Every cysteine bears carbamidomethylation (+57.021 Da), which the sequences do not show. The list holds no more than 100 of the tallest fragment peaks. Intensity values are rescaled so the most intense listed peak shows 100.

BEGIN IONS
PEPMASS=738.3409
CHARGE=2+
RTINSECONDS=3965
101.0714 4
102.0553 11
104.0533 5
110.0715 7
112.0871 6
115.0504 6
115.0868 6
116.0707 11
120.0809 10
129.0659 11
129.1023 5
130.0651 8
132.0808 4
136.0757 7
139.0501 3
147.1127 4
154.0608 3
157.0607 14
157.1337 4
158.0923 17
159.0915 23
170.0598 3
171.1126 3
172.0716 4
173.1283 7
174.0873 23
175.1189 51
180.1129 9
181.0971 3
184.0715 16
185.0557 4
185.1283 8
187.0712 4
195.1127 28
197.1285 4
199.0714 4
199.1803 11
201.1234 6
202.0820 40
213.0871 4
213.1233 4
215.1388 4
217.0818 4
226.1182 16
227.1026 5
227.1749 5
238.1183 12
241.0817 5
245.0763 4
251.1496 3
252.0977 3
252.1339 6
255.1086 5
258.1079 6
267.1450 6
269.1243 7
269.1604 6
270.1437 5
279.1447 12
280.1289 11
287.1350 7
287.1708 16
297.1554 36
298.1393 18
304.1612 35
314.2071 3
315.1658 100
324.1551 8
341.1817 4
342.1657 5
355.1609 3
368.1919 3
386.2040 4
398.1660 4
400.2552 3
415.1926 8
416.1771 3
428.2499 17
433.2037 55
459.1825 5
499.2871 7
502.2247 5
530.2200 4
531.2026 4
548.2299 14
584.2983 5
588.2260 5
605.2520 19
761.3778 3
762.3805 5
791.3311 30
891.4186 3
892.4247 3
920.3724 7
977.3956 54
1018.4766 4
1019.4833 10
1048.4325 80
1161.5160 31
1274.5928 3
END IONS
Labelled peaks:
m/z 101.07: int AG-CO
m/z 102.06: E immonium
m/z 112.09: R-NH3 immonium
m/z 129.07: int AG
m/z 157.13: int IA-CO
m/z 158.09: y1-NH3
m/z 159.09: W immonium
m/z 173.13: int SL-CO
m/z 174.09: a2
m/z 175.12: y1
m/z 184.07: b2-H2O
m/z 185.06: b2-NH3
m/z 185.13: int IA
m/z 187.07: int GE
m/z 199.18: int LI-CO
m/z 201.12: int SL
m/z 202.08: b2
m/z 217.08: int N(deam)E-CO
m/z 227.17: int LI
m/z 245.08: int N(deam)E
m/z 258.11: int AGE
m/z 287.14: y2-NH3
m/z 287.17: a3
m/z 297.16: b3-H2O
m/z 298.14: b3-NH3
m/z 304.16: y2
m/z 314.21: int SLI
m/z 315.17: b3
m/z 400.26: a4
m/z 415.19: y3-H2O
m/z 416.18: y3-NH3
m/z 428.25: b4
m/z 433.20: y3
m/z 499.29: b5
m/z 530.22: y4-H2O
m/z 531.20: y4-NH3
m/z 548.23: y4
m/z 588.23: y5-NH3
m/z 605.25: y5
m/z 791.33: y6
m/z 920.37: y7
m/z 977.40: y8
m/z 1048.43: y9
m/z 1161.52: y10
m/z 1274.59: y11
Candidate peptides:
- NSLIAGEWGN(deam)EER: 0.99
Mods: deamidation on N10; Formula: C62H94N18O24; Calculated monoisotopic mass: 1474.6688 Da; Intensity explained: 71%; Backbone bonds with an ion: 11 of 12; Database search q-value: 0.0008; Precursor neutral mass: 1474.667 Da; Stretches of unproven order: N1-S2

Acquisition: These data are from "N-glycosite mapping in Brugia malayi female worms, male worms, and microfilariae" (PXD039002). The sample analysed here came from Brugia malayi. Conditions of this sample: material: microfilariae; time: microfilariae; treatment: PNGase F deglycosylation in 18O water; extract: total tryptic peptides (no enrichment). Proteolysis: trypsin. The instrument in this experiment was Q Exactive; ions were fragmented by HCD.